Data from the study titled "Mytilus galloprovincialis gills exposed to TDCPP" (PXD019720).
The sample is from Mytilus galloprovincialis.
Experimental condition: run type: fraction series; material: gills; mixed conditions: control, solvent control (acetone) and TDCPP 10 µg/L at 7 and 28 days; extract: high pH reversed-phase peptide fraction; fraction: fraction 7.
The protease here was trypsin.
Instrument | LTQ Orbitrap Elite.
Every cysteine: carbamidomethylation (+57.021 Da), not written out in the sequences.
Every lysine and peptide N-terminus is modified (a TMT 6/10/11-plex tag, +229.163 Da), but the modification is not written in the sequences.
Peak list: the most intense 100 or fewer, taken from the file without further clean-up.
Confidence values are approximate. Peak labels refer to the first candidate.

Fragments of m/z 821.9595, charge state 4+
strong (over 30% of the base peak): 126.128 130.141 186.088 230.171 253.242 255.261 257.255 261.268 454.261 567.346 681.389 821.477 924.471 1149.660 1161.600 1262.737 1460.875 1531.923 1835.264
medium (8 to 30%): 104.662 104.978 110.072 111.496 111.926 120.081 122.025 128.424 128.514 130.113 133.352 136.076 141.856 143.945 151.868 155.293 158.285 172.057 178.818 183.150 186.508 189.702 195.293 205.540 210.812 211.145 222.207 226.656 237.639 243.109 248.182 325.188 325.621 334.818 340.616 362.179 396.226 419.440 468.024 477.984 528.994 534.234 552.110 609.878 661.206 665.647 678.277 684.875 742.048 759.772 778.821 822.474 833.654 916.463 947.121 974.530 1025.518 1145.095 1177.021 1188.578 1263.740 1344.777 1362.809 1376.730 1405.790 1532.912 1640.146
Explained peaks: {"1149.660": "y7", "1262.737": "y8 +I", "1460.875": "y10 +VV", "1531.923": "y11 +A", "454.261": "b2 +SH", "567.346": "b3 +L", "681.389": "b4 +N", "924.471": "b6 +QD", "1025.518": "b7 +T", "1188.578": "b8 +Y", "1344.777": "y9-17", "396.226": "b5-18^2+", "243.109": "internal NAG", "325.188": "internal PIN", "110.072": "imm(H)", "120.081": "imm(F)", "136.076": "imm(Y)", "230.171": "intact tag", "126.128": "tag reporter", "130.141": "tag reporter", "1263.740": "y8 13C"}
Suggested sequence: SHLNQDTYPINAGIAVVINNIEFKR (90%)
Formula: C142[13C]8H240N38[15N]2O42 | Monoisotopic mass: 3283.8083 Da | From protein: Caspase 3/7-2 (F2XEX0) | Residues: 52-76 | Taxon: Mytilus galloprovincialis